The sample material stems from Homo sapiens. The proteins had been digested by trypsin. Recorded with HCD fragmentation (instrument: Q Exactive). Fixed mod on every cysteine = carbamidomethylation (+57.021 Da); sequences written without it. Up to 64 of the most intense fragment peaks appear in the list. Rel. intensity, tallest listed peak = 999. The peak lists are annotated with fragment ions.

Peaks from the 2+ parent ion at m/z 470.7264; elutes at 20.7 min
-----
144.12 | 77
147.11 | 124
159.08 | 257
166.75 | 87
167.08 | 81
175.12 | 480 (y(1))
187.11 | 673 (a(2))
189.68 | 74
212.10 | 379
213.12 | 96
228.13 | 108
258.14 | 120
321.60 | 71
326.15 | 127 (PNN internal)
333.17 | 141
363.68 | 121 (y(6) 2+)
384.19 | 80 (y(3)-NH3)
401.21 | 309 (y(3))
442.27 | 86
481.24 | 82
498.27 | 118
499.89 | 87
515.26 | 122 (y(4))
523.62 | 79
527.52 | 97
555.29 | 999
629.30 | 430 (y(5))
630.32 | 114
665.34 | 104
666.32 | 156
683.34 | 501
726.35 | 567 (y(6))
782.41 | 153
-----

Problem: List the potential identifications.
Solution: {"DVPNNPER": "99%"}
Another precursor seems to contribute: SAVQGPPER (2+, m/z 470.75): 159.08 [b(2)] | 258.14 [b(3)] | 498.27 [y(4)] | 555.29 [y(5)] | 683.34 [y(6)]